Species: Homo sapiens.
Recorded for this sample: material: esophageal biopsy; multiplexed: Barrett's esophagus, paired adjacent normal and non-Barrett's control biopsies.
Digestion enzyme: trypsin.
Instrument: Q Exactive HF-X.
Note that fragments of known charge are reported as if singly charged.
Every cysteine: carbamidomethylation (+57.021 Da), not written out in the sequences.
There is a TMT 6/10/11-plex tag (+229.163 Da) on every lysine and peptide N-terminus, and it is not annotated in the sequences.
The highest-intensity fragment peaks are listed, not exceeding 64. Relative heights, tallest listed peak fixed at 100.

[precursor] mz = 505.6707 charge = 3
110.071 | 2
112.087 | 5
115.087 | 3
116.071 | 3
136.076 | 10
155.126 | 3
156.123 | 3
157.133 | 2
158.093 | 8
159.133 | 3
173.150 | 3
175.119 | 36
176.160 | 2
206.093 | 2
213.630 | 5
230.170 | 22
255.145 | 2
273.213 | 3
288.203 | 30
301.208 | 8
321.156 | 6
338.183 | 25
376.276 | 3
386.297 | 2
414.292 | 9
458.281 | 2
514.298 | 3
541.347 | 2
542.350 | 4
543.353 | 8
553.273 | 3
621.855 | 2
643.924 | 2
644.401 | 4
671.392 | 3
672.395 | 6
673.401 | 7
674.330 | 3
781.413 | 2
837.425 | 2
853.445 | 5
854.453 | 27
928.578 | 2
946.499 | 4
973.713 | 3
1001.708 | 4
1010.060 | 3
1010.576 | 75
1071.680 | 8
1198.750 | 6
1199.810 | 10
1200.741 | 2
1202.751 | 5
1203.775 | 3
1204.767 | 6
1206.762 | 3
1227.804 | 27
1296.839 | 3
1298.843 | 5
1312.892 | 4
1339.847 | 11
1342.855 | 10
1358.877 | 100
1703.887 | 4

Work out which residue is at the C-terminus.
Arginine, written R.

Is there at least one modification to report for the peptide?
No.

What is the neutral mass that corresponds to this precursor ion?
By the relation M = (m/z − 1.00728) × 3, M is 1513.990 Da.

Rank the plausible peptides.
{"KGKPELR": "95%"}

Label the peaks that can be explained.
immonium R-NH3 112.087, y1-NH3 158.093, y1 175.119, whole tag 230.170, y2 288.203, y4 514.298, y6 928.578, a3 973.713, b3 1001.708, a5 1199.810, b5 1227.804